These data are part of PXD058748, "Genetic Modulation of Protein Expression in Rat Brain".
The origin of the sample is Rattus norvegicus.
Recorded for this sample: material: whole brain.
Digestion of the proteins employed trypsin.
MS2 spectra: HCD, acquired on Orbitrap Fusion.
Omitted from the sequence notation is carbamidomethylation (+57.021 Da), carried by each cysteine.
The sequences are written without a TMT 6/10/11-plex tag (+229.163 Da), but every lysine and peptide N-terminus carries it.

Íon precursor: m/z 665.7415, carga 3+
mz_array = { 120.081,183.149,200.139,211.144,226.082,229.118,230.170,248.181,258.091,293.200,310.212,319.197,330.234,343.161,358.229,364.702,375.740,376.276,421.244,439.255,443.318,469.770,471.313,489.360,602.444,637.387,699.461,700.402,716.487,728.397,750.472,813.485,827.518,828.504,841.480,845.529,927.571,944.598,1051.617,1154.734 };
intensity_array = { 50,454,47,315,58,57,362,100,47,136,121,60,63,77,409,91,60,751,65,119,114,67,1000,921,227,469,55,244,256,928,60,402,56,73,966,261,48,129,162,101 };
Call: QLPCIPLVENLLK
Probability: 99%
Other candidates: none in contention
Modified residues: only the fixed ones; Monoisotopic mass: 1994.2004 Da; Share of listed intensity explained: 87%; Bonds covered: 10 of 12; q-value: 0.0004; Source protein: Calmodulin-regulated spectrin-associated protein 2 (Camsap2, D4AEC2); Residues whose order the peaks leave open: P3-C4, P6-L7
Peaks accounted for: {"376.276": "y1", "489.360": "y2", "602.444": "y3", "716.487": "y4", "845.529": "y5", "944.598": "y6", "1154.734": "y8", "358.229": "b1", "471.313": "b2", "728.397": "b4", "841.480": "b5", "1051.617": "b7", "699.461": "y4-NH3", "827.518": "y5-H2O", "828.504": "y5-NH3", "927.571": "y6-NH3", "330.234": "a1", "443.318": "a2", "700.402": "a4", "813.485": "a5", "183.149": "internal-LP-CO", "211.144": "internal-LP", "229.118": "internal-VE", "258.091": "internal-PC", "310.212": "internal-PLV", "343.161": "internal-VEN", "439.255": "internal-PLVE", "230.170": "whole tag"}